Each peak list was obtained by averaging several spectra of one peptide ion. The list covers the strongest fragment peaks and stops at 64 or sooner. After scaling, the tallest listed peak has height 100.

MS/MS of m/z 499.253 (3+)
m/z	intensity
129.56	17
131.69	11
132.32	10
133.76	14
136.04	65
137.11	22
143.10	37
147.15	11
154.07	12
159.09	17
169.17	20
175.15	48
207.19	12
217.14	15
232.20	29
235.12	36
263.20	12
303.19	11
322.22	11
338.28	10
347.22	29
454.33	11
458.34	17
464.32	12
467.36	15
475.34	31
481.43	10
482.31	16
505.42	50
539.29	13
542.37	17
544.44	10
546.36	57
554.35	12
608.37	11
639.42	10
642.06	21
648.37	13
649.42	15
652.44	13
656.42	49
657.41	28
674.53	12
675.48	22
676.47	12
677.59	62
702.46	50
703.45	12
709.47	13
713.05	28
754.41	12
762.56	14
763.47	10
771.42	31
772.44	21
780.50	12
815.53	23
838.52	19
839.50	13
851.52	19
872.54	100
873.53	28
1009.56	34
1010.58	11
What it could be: {"AAAC(cam)LHGLGVAQGDR": "99%"}
PTMs: carbamidomethylation on C4; Backbone bonds with an ion: 12 of 14; Order taken from the database: C4-L5, G13-D14
Peak labels: y1 175.15 | y3 347.22 | y4 475.34 | y5 546.36 | y7 702.46 | y8 815.53 | y9 872.54 | y10 1009.56 | y10²⁺ 505.42 | y12²⁺ 642.06 | y13²⁺ 677.59 | y14²⁺ 713.05 | b2 143.10 | b9 851.52 | b14-H2O²⁺ 652.44 | y7+i 703.45 | y9+i 873.53 | y10+i 1010.58

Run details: Biological source: Zea mays. The peptide ions were fragmented by HCD. Fragments were measured at unit resolution, so match them within 0.5 m/z.